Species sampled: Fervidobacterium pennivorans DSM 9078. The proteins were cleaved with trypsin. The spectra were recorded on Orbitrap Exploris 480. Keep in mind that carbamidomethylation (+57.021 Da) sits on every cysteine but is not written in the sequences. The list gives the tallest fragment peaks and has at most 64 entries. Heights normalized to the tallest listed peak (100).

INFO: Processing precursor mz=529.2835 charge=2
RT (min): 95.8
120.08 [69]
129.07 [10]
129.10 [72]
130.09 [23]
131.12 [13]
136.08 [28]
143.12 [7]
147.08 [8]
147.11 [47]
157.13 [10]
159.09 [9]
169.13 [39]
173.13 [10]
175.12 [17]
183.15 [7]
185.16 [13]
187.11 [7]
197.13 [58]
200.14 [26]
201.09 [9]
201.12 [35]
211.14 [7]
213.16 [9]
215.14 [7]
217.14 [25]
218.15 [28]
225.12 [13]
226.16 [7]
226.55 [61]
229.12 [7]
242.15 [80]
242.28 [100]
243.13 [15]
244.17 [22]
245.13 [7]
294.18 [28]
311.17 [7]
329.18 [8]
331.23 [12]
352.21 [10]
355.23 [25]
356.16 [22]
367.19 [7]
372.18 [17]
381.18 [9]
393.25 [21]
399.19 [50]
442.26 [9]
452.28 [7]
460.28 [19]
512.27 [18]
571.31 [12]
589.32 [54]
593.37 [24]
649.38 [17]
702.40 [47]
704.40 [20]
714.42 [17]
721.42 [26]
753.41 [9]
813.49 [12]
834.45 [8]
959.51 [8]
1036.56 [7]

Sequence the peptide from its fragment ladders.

The precursor has m/z 529.2835 and charge 2+, which gives a neutral mass of 1056.552 Da.

Take water plus a proton (19.018) as the start and read the y series from the C-terminus:
y1 147.11: +128.09 = K
y2 218.15: +71.04 = A
y3 331.23: +113.08 = L/I
y4 460.28: +129.05 = E
y5 589.32: +129.04 = E
y6 702.40: +113.08 = L/I
Last y ion to whole peptide (MH+): 355.16 = an unassigned stretch

b series, reading in from the N-terminus, initial value a proton (1.007):
b 225.12: +224.11 = an unassigned stretch
b 356.16: +131.04 = M

From these steps alone: {224.11}MLEELAK. Leu and Ile weigh the same, so both are written L.

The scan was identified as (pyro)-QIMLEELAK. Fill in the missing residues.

224.11 Da is (pyro)-QI, whose residues add up to 224.116.
Total: 1056.553 Da calculated, 1056.552 Da from the precursor.

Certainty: secure, 99%
Matched peaks:
mz,ion
147.11,y(1) +K
218.15,y(2) +A
331.23,y(3) +L
460.28,y(4) +E
589.32,y(5) +E
702.40,y(6) +L
225.12,b(2) +(pyro)-QI
356.16,b(3) +M
129.10,y(1)-18
130.09,y(1)-17
200.14,y(2)-18
201.12,y(2)-17
442.26,y(4)-18
571.31,y(5)-18
197.13,a(2)
372.18,internal LEE